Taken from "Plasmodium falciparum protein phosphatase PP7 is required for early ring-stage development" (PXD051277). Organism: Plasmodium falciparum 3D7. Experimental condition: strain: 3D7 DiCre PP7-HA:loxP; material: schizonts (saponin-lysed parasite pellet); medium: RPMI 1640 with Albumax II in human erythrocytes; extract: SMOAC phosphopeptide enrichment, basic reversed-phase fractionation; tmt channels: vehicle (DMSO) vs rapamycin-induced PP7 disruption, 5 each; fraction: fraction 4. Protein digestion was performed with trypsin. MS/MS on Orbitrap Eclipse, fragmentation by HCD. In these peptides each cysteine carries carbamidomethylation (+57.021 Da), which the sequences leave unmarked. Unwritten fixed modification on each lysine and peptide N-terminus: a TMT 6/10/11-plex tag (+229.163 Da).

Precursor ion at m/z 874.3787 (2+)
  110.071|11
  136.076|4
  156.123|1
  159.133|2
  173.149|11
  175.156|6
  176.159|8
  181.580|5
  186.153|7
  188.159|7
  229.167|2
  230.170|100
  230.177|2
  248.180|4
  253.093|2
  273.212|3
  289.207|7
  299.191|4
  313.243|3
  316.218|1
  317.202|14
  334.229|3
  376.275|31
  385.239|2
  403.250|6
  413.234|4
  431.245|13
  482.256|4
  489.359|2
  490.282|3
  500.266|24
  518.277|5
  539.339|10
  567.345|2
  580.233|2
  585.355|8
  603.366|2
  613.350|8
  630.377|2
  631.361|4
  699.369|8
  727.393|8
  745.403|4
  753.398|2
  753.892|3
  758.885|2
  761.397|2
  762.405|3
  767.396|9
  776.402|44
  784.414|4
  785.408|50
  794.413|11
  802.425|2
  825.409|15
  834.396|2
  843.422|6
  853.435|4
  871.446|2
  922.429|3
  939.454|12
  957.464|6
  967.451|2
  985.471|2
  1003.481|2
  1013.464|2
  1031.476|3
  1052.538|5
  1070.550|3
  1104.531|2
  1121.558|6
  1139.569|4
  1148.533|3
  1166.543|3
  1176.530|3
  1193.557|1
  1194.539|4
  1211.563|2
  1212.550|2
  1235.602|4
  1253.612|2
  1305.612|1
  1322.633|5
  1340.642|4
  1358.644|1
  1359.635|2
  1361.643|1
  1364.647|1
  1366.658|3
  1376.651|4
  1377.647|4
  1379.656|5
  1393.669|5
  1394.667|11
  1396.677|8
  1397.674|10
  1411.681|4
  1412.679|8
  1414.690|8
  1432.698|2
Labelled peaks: 230.170 intact tag, 376.275 y1, 500.266 b3-H3PO4, 825.409 y5-H3PO4, 317.202 b1, 431.245 b2, 939.454 y6-H3PO4, 539.339 y2, 613.350 b4-H3PO4, 699.369 y3, 727.393 b5-H3PO4, 289.207 a1, 403.250 a2, 1052.538 y7-H3PO4, 136.076 Y immonium, 413.234 b2-H2O, 784.414 b6-H3PO4, 580.233 b3-H2O
Suggested sequence: SNS(+79.97)LNGS(+79.97)CYK
P(correct): 85%
Lower-ranked matches: S(+79.97)NSLNGS(+79.97)CYK [10%]
Too few site-determining ions to place the modification firmly.
Molecular formula: C61[13C]8H114N16[15N]2O28P2S
Share of listed intensity explained: 40%
Species: Plasmodium falciparum
Residues the ladder does not order: S3-S7